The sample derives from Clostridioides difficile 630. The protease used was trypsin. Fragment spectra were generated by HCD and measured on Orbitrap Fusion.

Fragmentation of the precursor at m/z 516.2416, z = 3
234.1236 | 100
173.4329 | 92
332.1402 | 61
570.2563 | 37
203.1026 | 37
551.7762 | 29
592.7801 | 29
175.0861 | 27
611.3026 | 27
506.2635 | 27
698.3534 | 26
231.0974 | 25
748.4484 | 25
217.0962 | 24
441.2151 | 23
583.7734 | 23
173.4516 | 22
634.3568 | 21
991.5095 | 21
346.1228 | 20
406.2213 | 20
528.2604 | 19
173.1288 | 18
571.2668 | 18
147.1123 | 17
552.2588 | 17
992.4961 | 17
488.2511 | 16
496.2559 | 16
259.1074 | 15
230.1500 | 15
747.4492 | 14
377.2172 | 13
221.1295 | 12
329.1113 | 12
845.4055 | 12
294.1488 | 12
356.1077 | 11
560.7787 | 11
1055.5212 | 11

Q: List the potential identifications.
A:
- NFTEDELKEFM[+15.9949]K - high

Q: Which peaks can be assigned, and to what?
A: y1 147.1123 | y2-CH4SO 230.1500 | a2 234.1236 | y2 294.1488 | internal TED 346.1228 | y3-CH4SO 377.2172 | y6^2 406.2213 | y3 441.2151 | y8-CH4SO^2 496.2559 | y4-CH4SO 506.2635 | y8^2 528.2604 | y4-H2O 552.2588 | y9-CH4SO^2 560.7787 | y4 570.2563 | y9-H2O^2 583.7734 | y9^2 592.7801 | y5-CH4SO 634.3568 | y5 698.3534 | y8-CH4SO 991.5095 | y8 1055.5212

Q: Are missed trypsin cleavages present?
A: The number of missed sites is 1: after K8.